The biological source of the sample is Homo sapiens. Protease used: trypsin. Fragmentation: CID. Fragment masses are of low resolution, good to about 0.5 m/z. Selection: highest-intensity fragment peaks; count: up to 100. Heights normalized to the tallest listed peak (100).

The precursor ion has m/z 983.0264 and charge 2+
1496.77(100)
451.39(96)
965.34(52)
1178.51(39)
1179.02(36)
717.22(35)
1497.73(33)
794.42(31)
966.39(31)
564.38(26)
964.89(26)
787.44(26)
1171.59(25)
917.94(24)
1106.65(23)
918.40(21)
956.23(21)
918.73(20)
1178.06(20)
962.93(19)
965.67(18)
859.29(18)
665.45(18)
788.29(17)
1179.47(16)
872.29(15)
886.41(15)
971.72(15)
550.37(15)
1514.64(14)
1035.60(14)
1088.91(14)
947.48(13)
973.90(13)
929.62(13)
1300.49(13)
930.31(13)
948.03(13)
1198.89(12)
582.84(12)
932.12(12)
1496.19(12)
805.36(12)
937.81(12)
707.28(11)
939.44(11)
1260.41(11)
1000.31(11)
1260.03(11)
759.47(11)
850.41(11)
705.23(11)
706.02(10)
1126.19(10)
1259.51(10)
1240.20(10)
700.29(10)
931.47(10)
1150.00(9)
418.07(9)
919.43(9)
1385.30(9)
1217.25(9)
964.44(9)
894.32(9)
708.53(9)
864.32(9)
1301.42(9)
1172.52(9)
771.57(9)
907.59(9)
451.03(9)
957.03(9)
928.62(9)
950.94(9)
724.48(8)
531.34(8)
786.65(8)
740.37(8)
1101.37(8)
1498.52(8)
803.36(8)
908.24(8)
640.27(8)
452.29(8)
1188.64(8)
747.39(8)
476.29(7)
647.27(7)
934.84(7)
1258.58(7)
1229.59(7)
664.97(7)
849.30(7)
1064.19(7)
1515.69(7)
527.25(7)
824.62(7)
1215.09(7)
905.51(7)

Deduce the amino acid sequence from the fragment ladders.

The neutral mass calculated from the precursor m/z 983.0264 and charge 2+ is 1964.038 Da.

Series: y; read from: C-terminus; start: water plus a proton (19.018):
y1 451.39: +432.37 = K(+304.21)
y2 564.38: +112.99 = L/I
y3 665.45: +101.07 = T
y4 794.42: +128.97 = E
y5 907.59: +113.17 = L/I
y6 1035.60: +128.01 = Q
y7 1106.65: +71.05 = A
From the end of the y ladder to the whole peptide (MH+): 858.40 = an unassigned stretch

b fragments, read from the N-terminus, starting with one proton (1.007):
b 418.07: +417.06 = an unassigned stretch
b 717.22: +299.15 = a gap that fits L/I + W (order open)
b 859.29: +142.07 = possibly A + A
b 930.31: +71.02 = A
b 1171.59: +241.28 = a gap that fits L/I + Q (order open)
b 1300.49: +128.90 = E
b 1514.64: +214.15 = a gap that fits D + V, or L/I + T (order open)
Spacing between the final b ion and MH+ minus water: 432.39 = K(+304.21)

Sequence with mass gaps: <417.06><299.15><142.07>AQLETLK[TMTpro]. Any L could be I.

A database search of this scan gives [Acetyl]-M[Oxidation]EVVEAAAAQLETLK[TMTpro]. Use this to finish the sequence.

- [Acetyl]-M[Oxidation]EV: calculated 417.157, observed 417.06
- VEA: calculated 299.148, observed 299.15
- AA: calculated 142.074, observed 142.07
The peptide's calculated mass is 1964.046 Da.

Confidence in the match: firm, 99%
Labelled peaks: 418.07: b3 | 451.39: y1 | 452.29: y1 isotope | 564.38: y2 | 665.45: y3 | 717.22: b6 | 794.42: y4 | 859.29: b8 | 907.59: y5 | 930.31: b9 | 931.47: b9 isotope | 973.90: precursor-H2O++ | 1035.60: y6 | 1106.65: y7 | 1171.59: b11 | 1172.52: b11 isotope | 1300.49: b12 | 1301.42: b12 isotope | 1496.77: b14-H2O | 1497.73: b14-H2O isotope | 1514.64: b14 | 1515.69: b14 isotope